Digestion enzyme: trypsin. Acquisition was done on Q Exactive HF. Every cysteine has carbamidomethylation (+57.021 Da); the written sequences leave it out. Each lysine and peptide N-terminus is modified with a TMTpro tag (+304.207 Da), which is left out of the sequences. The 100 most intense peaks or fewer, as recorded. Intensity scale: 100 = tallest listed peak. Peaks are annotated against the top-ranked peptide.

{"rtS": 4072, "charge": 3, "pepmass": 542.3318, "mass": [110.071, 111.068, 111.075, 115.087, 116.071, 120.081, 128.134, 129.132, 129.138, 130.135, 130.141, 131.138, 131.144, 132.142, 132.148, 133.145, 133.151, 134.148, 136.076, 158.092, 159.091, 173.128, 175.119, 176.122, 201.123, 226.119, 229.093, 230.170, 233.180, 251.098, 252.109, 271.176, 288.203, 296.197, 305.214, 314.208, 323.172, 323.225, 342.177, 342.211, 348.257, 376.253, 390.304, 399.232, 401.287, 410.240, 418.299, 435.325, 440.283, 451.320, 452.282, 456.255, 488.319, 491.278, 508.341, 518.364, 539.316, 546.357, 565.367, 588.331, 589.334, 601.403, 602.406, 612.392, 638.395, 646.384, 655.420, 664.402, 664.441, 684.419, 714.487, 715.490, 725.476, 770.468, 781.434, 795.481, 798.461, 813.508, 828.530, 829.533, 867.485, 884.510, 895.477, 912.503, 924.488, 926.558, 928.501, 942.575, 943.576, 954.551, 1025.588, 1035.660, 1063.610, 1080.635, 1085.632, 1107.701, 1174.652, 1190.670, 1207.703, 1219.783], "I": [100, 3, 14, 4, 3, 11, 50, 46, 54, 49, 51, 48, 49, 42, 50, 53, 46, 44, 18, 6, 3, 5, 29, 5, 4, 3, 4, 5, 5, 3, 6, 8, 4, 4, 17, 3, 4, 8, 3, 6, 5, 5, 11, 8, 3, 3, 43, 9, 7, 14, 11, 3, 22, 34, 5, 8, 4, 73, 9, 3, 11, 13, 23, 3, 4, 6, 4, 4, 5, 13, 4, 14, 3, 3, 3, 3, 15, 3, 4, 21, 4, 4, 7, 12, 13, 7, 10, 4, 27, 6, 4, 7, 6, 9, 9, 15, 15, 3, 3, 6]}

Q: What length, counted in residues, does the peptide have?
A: 11 residues long.

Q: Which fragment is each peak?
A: 110.07 = immonium H | 111.08 = immonium H isotope | 128.13 = reporter | 129.13 = reporter | 129.14 = reporter | 130.14 = reporter | 130.14 = reporter | 131.14 = reporter | 131.14 = reporter | 132.14 = reporter | 132.15 = reporter | 133.15 = reporter | 133.15 = reporter | 134.15 = reporter | 158.09 = y1-NH3 | 175.12 = y1 | 176.12 = y1 isotope | 271.18 = y2-NH3 | 288.20 = y2 | 296.20 = LLS-H2O internal | 305.21 = whole tag | 314.21 = LLS internal | 342.18 = NNL internal | 342.21 = b3 2+ | 390.30 = a1 | 399.23 = b4 2+ | 401.29 = y3 | 418.30 = b1 | 456.26 = b5 2+ | 488.32 = y4 | 518.36 = a2 | 546.36 = b2 | 601.40 = y5 | 655.42 = a3 | 714.49 = y6 | 828.53 = y7 | 942.58 = y8 | 1190.67 = y10-NH3

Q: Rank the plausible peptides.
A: LQHNNLLSILR
Est. probability: 99%
Runners-up: -